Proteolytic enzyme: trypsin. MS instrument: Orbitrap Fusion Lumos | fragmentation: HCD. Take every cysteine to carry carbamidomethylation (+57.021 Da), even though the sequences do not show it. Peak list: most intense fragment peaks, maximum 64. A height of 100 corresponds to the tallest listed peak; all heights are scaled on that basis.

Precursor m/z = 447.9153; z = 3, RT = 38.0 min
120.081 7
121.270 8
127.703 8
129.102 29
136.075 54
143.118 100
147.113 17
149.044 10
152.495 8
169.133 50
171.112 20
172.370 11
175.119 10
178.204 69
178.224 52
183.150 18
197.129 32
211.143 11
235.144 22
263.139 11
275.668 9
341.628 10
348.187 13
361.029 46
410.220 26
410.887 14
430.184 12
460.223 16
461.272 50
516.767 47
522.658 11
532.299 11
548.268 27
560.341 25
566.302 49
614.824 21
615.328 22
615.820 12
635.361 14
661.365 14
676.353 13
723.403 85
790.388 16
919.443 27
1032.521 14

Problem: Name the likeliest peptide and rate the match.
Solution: LPVIENKVCNR
Confidence in the match: 99%
Other possibilities: none found

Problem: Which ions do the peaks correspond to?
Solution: 175.119 -> y1, 183.150 -> a2, 211.143 -> b2, 410.220 -> y10+++, 460.223 -> y7++, 516.767 -> y8++, 548.268 -> y4, 566.302 -> y9++, 614.824 -> y10++, 615.328 -> y10++ M+1, 676.353 -> y5, 790.388 -> y6, 919.443 -> y7, 1032.521 -> y8